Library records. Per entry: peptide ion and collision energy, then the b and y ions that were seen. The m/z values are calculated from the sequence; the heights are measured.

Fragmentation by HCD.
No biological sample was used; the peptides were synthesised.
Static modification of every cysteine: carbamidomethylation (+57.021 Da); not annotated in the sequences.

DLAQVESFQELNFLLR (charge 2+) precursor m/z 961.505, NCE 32
```
175.119 | 31 = y1
229.118 | 100 = b2
288.203 | 19 = y2
300.155 | 51 = b3
401.287 | 18 = y3
428.214 | 51 = b4
527.282 | 23 = b5
548.355 | 13 = y4
662.398 | 23 = y5
775.482 | 35 = y6
904.525 | 42 = y7
1032.584 | 43 = y8
1179.652 | 44 = y9
1266.684 | 59 = y10
1395.727 | 74 = y11
1494.795 | 29 = y12
```

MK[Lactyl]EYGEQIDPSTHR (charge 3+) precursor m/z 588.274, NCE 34
```
156.593 | 1 = y2++
175.119 | 19 = y1
207.116 | 1 = y3++
299.159 | 18 = y5++
312.178 | 3 = y2
332.164 | 11 = b2
341.149 | 1 = b5++
356.672 | 3 = y6++
405.671 | 3 = b6++
413.226 | 5 = y3
461.206 | 15 = b3
500.258 | 13 = y4
570.276 | 1 = y10++
597.310 | 100 = y5
624.270 | 7 = b4
651.807 | 1 = y11++
681.291 | 8 = b5
712.337 | 20 = y6
810.334 | 7 = b6
816.387 | 1 = y13++
825.421 | 7 = y7
938.392 | 5 = b7
953.480 | 3 = y8
1139.544 | 2 = y10
1302.607 | 1 = y11
```

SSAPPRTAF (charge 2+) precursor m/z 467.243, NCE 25
```
166.086 | 11 = y1
175.071 | 9 = b2
246.108 | 4 = b3
343.161 | 2 = b4
344.692 | 100 = y6++
380.211 | 20 = y7++
384.704 | 1 = b8++
494.272 | 1 = y4
591.325 | 30 = y5
688.378 | 83 = y6
759.415 | 19 = y7
768.400 | 5 = b8
```

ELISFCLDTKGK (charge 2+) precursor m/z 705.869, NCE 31
```
147.113 | 3 = y1
204.134 | 15 = y2
243.134 | 85 = b2
332.229 | 11 = y3
356.218 | 9 = b3
411.213 | 5 = y7++
433.277 | 24 = y4
443.250 | 4 = b4
484.747 | 12 = y8++
528.263 | 25 = y9++
548.304 | 17 = y5
584.805 | 31 = y10++
641.347 | 6 = y11++
661.388 | 19 = y6
821.419 | 46 = y7
968.487 | 37 = y8
1055.519 | 100 = y9
1168.603 | 27 = y10
```

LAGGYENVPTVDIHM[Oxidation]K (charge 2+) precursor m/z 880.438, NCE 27
```
185.128 | 2 = b2
294.148 | 7 = y2
299.171 | 3 = b4
431.207 | 10 = y3
462.235 | 4 = b5
544.291 | 8 = y4
591.277 | 4 = b6
659.318 | 10 = y5
705.320 | 8 = b7
731.356 | 2 = y12++
758.387 | 3 = y6
759.867 | 1 = y13++
788.377 | 14 = y14++
804.389 | 27 = b8
807.385 | 1 = b15++
823.896 | 5 = y15++
859.434 | 3 = y7
956.487 | 100 = y8
1055.555 | 10 = y9
1101.557 | 2 = b11
1169.598 | 12 = y10
1216.584 | 2 = b12
1298.641 | 9 = y11
1461.704 | 1 = y12
1466.727 | 2 = b14
1575.747 | 2 = y14
```

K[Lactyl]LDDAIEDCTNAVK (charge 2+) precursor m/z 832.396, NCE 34
```
147.113 | 38 = y1
246.181 | 21 = y2
314.207 | 100 = b2
317.218 | 27 = y3
429.234 | 96 = b3
431.261 | 45 = y4
532.309 | 40 = y5
544.261 | 65 = b4
615.298 | 44 = b5
692.340 | 6 = y6
728.383 | 9 = b6
```

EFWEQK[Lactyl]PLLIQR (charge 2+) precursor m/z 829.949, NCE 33
```
175.119 | 39 = y1
277.118 | 13 = b2
303.178 | 16 = y2
416.262 | 22 = y3
463.198 | 5 = b3
529.346 | 8 = y4
720.299 | 4 = b5
739.482 | 100 = y6
939.599 | 22 = y7
1067.657 | 19 = y8
1196.700 | 20 = y9
```

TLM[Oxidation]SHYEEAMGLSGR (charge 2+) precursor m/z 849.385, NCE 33
```
175.119 | 34 = y1
215.139 | 17 = b2
232.140 | 5 = y2
319.172 | 12 = y3
362.174 | 7 = b3
489.278 | 22 = y5
586.265 | 8 = b5
620.318 | 20 = y6
625.285 | 28 = y11++
668.801 | 13 = y12++
691.356 | 28 = y7
733.818 | 5 = b13++
742.319 | 25 = y13++
749.329 | 6 = b6
820.398 | 29 = y8
878.371 | 5 = b7
949.441 | 60 = y9
1078.451 | 5 = b9
1112.504 | 100 = y10
1249.563 | 34 = y11
1336.595 | 40 = y12
```